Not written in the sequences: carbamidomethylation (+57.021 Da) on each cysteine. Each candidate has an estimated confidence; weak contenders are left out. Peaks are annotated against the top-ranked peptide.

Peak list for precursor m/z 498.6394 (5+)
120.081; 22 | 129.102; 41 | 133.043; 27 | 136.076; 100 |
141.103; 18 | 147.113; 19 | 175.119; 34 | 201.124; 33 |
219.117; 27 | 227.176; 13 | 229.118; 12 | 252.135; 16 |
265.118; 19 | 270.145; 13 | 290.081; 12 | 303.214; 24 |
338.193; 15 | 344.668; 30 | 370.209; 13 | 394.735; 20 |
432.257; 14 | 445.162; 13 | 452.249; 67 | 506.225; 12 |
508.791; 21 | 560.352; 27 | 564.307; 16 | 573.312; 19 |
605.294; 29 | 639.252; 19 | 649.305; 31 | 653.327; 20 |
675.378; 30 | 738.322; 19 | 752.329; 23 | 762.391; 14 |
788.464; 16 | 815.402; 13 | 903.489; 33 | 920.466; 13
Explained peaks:
m/z 175.119: y1
m/z 303.214: y2
m/z 432.257: y3
m/z 560.352: y4
m/z 675.378: y5
m/z 338.193: y5²⁺
m/z 788.464: y6
m/z 394.735: y6²⁺
m/z 903.489: y7
m/z 452.249: y7²⁺
m/z 508.791: y8²⁺
m/z 573.312: y9²⁺
m/z 653.327: y10²⁺
m/z 506.225: b4
m/z 605.294: b5
m/z 752.329: b6
m/z 564.307: y9-H2O²⁺
m/z 201.124: int(ID-CO)
m/z 229.118: int(ID)
m/z 252.135: int(PAT-H2O)
m/z 265.118: int(TY)
m/z 270.145: int(PAT)
m/z 290.081: int(CE)
m/z 120.081: imm F
m/z 133.043: imm C(cam)
m/z 136.076: imm Y
Top candidate: FKDDVM[Oxidation]PATYCEIDLDKEKR
ID confidence: 98%
Molecular formula: C107H169N27O37S2
Intensity explained: 70%
Cleavages seen: 13 of 19
Organism: Homo sapiens
Order not shown by the fragments: F1-D4, P7-Y10

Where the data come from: The biological source of the sample is Homo sapiens. Sample conditions: clinical group: histologically normal; time: fetal; material: heart; extract: basic reversed-phase peptide fractionation; method: basic reversed-phase fractionation, LTQ Orbitrap Elite; fraction: 18. The digest was prepared with trypsin. Peptides were fragmented with HCD.